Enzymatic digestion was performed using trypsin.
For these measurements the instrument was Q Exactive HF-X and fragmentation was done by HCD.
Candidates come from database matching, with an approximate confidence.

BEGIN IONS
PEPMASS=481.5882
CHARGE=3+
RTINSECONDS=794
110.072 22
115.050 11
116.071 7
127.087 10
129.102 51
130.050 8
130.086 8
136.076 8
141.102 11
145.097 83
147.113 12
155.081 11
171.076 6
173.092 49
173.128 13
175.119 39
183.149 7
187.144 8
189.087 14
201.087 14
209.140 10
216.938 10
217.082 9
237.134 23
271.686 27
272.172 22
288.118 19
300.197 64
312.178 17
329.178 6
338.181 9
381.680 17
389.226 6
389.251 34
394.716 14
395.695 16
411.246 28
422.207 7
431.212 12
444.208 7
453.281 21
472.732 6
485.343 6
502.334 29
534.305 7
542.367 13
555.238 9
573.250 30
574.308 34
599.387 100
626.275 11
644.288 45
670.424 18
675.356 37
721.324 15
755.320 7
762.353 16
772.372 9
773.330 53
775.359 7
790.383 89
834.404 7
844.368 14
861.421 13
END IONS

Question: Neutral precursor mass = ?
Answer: 1441.743 Da, i.e. (m/z − 1.00728) × 3.

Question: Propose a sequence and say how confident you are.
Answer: KADEEAEAPLK(gg)K
Estimated probability: 99%

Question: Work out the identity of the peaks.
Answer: 129.102 is y1-18; 130.086 is y1-17; 147.113 is y1; 300.197 is y4^2; 389.251 is y2; 444.208 is b4; 453.281 is int PLK(gg); 502.334 is y3; 555.238 is b5-18; 573.250 is b5; 599.387 is y4; 626.275 is b6-18; 644.288 is b6; 670.424 is y5; 755.320 is b7-18; 773.330 is b7; 844.368 is b8
Likely interfering peptide: TADTYVHR, charge 2, m/z 481.74; its peaks: 173.092 is b2; 175.119 is y1; 288.118 is b3; 312.178 is y2; 411.246 is y3; 574.308 is y4; 675.356 is y5; 790.383 is y6; 861.421 is y7